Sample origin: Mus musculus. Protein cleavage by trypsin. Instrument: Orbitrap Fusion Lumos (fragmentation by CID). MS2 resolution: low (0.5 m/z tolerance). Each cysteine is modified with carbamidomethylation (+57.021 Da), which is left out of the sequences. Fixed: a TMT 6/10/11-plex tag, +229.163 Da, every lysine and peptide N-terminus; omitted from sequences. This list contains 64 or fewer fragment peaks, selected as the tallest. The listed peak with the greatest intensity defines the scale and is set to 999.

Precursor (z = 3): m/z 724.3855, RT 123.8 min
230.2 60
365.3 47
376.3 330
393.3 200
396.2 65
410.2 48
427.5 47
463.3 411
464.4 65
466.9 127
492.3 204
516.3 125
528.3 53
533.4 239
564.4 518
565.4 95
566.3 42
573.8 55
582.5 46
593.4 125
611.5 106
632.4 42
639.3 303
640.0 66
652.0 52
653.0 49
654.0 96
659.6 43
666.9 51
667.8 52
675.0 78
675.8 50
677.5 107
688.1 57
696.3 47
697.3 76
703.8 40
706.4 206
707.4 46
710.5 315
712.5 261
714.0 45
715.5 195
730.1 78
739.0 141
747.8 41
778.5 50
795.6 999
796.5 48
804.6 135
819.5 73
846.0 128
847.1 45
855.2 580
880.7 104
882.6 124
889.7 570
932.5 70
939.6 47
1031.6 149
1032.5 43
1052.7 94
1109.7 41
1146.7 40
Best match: AM(ox)GSQVLVDCSTLTSK 0.99
Theoretical neutral mass: 2170.1379 Da | Precursor error: -1.5 ppm | Bond coverage: 10 of 15 | Protein: Tumor-associated calcium signal transducer 2 (Tacstd2, Q8BGV3) | Taxon: Mus musculus | Measured neutral mass: 2170.135 Da | Residues the ladder does not order: A1-V6
Annotation: {"376.3": "y1", "463.3": "y2", "464.4": "y2 isotope", "466.9": "b7++", "516.3": "b8++", "564.4": "y3", "565.4": "y3 isotope", "573.8": "b9++", "611.5": "y9-H2O++", "654.0": "b10++", "677.5": "y4", "697.3": "b11++", "739.0": "b12-H2O++", "778.5": "y5", "795.6": "b13-H2O++", "804.6": "b13++", "819.5": "b6", "846.0": "b14-H2O++", "855.2": "b14++", "889.7": "b15-H2O++", "932.5": "b7", "1031.6": "b8", "1032.5": "b8 isotope", "1146.7": "b9"}